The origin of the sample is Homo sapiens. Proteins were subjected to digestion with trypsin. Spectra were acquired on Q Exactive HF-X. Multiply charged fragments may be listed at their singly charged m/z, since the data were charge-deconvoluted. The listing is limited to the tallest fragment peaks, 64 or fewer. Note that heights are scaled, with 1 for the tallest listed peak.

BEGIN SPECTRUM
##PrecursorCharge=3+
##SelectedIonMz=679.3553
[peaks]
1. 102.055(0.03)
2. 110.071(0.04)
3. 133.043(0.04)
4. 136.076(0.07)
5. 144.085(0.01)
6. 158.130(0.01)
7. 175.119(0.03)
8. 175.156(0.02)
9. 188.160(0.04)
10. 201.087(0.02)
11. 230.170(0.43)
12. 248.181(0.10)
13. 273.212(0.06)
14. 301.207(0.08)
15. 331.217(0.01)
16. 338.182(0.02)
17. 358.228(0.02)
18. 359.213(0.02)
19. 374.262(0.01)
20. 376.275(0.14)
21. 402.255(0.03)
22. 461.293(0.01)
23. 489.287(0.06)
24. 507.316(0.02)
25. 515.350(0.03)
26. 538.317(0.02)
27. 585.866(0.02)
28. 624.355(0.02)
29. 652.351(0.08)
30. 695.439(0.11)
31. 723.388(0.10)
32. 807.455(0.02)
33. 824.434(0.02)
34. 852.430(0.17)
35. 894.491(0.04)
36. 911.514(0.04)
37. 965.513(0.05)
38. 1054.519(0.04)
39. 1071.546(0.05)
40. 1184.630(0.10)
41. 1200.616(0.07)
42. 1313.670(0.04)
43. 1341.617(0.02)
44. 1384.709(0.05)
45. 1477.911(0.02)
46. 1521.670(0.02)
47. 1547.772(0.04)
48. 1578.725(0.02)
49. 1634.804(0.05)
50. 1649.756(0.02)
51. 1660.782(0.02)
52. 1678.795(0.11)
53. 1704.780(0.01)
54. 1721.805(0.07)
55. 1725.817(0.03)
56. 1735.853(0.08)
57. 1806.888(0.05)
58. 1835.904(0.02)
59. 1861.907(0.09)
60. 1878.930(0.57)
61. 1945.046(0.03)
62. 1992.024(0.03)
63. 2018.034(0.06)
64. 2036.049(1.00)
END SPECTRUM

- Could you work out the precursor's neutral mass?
  That works out to 2035.044 Da: (m/z − 1.00728) × 3.

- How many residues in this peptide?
  13 residues long.

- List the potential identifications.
  [TMT6plex]-ATSYAELC[Carbamidomethyl]SEYRK[TMT6plex]
Probability correct: 99%

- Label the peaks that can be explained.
  immonium E 102.055, immonium C(cam) 133.043, immonium Y 136.076, cleaved tag 230.170, a1 273.212, b1 301.207, a2 374.262, y1 376.275, b2 402.255, a3 461.293, b3 489.287, y2-NH3 515.350, a4 624.355, b4 652.351, y3 695.439, b5 723.388, y4-NH3 807.455, a6 824.434, b6 852.430, y5-NH3 894.491, y5 911.514, b7 965.513, y6-NH3 1054.519, y6 1071.546, y7 1184.630, y8 1313.670, b10 1341.617, y9 1384.709, y10 1547.772, y11 1634.804, b12 1660.782, y12 1735.853, parent 2036.049

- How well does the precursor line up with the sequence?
  -0.5 ppm, based on a calculated m/z of 679.3556.

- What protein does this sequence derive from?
  Serine protease inhibitor Kazal-type 5 (SPINK5, Q9NQ38), residues 360 to 372.